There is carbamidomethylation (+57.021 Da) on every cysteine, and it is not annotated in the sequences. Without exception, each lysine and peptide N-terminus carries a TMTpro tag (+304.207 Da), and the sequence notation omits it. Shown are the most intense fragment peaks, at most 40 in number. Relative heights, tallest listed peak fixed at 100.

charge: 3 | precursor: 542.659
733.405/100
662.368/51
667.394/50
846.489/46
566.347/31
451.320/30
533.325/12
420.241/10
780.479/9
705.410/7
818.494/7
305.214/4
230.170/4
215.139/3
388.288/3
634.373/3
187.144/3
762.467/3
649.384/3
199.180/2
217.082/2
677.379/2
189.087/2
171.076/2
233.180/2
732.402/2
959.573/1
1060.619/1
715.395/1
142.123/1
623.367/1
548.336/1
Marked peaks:
451.320,y1
566.347,y2
667.394,y3
780.479,y4
420.241,b1
533.325,b2
662.368,b3
733.405,b4
846.489,b5
959.573,b6
1060.619,b7
548.336,y2-H2O
649.384,y3-H2O
762.467,y4-H2O
715.395,b4-H2O
634.373,a3
705.410,a4
818.494,a5
187.144,int(IT-CO)
189.087,int(TD-CO)
215.139,int(IT)
217.082,int(TD)
305.214,cleaved tag
Rank 1: DLEALITDK
Match confidence: very high, 99%
Molecular formula: C60[13C]14H126N12[15N]4O23; Matched intensity: 95%; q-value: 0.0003; Neutral mass: 1624.955 Da; Order not fixed by the main ion series: none

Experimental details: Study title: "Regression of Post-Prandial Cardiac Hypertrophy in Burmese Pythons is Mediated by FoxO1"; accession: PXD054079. The biological source of the sample is Python bivittatus. Sample details: material: heart ventricle tissue; mixed: pooled feeding timepoints (TMT multiplex). Proteins were subjected to digestion with trypsin. Note that the instrument was Q Exactive HF-X. Fragments with a clear isotope pattern were recalculated as singly charged ions.